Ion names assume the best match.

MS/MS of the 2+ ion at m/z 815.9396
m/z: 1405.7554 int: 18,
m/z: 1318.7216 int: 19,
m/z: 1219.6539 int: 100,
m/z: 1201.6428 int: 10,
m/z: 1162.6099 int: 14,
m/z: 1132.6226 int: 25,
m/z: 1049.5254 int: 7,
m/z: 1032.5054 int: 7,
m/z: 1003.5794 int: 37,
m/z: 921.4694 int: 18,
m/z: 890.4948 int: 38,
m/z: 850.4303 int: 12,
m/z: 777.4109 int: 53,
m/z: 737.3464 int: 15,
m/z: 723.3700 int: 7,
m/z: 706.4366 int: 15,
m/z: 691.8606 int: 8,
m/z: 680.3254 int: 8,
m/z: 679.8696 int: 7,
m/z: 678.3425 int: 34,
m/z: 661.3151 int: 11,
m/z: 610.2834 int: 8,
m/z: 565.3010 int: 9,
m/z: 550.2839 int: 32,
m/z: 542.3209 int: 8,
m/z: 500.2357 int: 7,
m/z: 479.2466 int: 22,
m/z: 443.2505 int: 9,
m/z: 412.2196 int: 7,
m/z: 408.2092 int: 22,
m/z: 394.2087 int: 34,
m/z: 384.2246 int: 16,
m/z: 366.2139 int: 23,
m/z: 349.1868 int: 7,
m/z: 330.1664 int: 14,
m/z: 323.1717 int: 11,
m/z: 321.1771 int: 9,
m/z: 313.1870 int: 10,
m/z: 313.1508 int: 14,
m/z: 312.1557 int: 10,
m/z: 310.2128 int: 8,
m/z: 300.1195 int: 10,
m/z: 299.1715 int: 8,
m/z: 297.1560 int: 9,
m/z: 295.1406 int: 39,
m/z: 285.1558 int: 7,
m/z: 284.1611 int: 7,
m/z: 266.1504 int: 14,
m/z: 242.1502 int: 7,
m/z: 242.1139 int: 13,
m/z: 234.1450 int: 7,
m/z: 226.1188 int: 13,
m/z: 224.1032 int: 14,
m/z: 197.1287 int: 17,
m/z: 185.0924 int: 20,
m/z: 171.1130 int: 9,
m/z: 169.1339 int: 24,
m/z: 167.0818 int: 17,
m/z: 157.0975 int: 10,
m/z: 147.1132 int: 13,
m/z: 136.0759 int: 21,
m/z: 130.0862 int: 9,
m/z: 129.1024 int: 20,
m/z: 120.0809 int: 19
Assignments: 129.10 is y1-H2O; 130.09 is y1-NH3; 147.11 is y1; 157.10 is PS-CO internal; 167.08 is PS-H2O internal; 185.09 is PS internal; 224.10 is GPS-H2O internal; 226.12 is b3; 234.15 is y2; 242.11 is GPS internal; 266.15 is PSV-H2O internal; 284.16 is PSV internal; 285.16 is a4; 295.14 is b4-H2O; 299.17 is VQA internal; 312.16 is SEL-H2O internal; 313.15 is b4; 321.18 is y3; 330.17 is SEL internal; 384.22 is a5; 394.21 is b5-H2O; 408.21 is y4; 412.22 is b5; 443.25 is SELI internal; 479.25 is y5; 500.24 is PSVSE internal; 550.28 is y6; 610.28 is b7-H2O; 661.32 is y7-NH3; 678.34 is y7; 723.37 is b8-H2O; 777.41 is y8; 890.49 is y9; 1003.58 is y10; 1132.62 is y11; 1201.64 is y12-H2O; 1219.65 is y12; 1318.72 is y13; 1405.76 is y14
Peptide: AGPSVSELIVQAASSSK
Assignment confidence: confident, 99%
Lower-ranked matches: none in contention
Calculated monoisotopic mass: 1629.8574 Da; Mass error: +4.5 ppm; Matched intensity: 72%; From protein: Histone H1.1 (H1-1, Q02539); Location: 39-55; Protein's organism: Homo sapiens; Order not fixed by the main ion series: A1-P3

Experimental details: The biological source of the sample is Homo sapiens. Conditions of this sample: clinical group: histologically normal; time: fetal; material: gut; extract: basic reversed-phase peptide fractionation; method: basic reversed-phase fractionation, LTQ Orbitrap Elite; fraction: 14. Fragmentation: HCD.